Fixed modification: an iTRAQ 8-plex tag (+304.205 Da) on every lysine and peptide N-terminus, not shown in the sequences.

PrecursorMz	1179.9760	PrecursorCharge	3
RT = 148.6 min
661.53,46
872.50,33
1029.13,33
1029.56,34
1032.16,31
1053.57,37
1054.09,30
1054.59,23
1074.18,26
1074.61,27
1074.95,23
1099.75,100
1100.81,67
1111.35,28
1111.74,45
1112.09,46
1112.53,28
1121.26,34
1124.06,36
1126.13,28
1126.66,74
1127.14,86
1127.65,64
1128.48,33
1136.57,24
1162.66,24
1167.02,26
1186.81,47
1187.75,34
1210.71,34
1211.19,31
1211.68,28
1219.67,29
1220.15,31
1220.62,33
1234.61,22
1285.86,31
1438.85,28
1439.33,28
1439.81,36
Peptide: LVVAVHFEN(deam)SQDVFSFQVSPNLNPIK
Confidence: low, 40%
Other possibilities: LVVAVHFENSQDVFSFQVSPNLNPIK picked at isotope +1 - very low, 20%; LVVAVHFENSQ(deam)DVFSFQVSPNLNPIK - very low, 15%
Peak labels, taking the likeliest candidate:
661.53 → y3
872.50 → b13^2+
1054.09 → b16-H2O^2+
1099.75 → y7
1100.81 → y7 isotope
1127.14 → b17^2+
1186.81 → y8
1187.75 → y8 isotope
1220.62 → b19^2+
1234.61 → y19^2+
1285.86 → y9
1439.33 → b23^2+

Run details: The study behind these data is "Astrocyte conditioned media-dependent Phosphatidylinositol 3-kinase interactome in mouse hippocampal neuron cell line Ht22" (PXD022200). Derived from Mus musculus. Conditions of this sample: strain: Ht22; material: cells; extract: PI3K p85 immunoprecipitate; mixed channels: astrocyte conditioned media x3, cell-free media x3, blocking-peptide negative control. Protease used: trypsin. Fragmentation was carried out by CID, with Orbitrap Fusion as the instrument. The fragment scans are low resolution (about ±0.5 m/z).